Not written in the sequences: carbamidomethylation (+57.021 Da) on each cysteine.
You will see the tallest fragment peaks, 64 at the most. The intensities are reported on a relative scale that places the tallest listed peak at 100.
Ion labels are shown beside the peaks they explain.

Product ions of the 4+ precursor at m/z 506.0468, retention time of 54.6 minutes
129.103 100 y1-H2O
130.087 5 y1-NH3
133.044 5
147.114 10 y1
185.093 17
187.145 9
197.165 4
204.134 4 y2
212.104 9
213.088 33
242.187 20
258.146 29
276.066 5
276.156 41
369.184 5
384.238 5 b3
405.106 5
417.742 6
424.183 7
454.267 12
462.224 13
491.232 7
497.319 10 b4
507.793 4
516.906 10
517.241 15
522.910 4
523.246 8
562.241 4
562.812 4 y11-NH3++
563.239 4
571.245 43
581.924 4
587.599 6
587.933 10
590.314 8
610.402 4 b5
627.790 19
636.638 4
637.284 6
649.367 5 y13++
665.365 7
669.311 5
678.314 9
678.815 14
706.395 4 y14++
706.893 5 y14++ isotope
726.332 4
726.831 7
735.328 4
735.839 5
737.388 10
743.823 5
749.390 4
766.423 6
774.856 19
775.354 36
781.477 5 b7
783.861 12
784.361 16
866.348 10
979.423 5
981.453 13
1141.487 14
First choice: RQVLLNGVQPSRADALVGK
Certainty: 0.90
Mods: none; Calculated mass: 2020.1542 Da; Precursor error: +1.9 ppm; Matched intensity: 22%; Bonds covered: 7 of 18; Protein's organism: Bos taurus; Order not fixed by the main ion series: R1-V3, V8-V17

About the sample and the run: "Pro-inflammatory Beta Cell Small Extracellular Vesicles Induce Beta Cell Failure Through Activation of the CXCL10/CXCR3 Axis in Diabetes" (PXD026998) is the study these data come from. The origin of the sample is Mus musculus. Sample conditions: strain: MIN6; material: small extracellular vesicles from beta cells; treatment: pro-inflammatory cytokines. Digestion protease: trypsin. For these measurements the instrument was Orbitrap Fusion Lumos and fragmentation was done by HCD.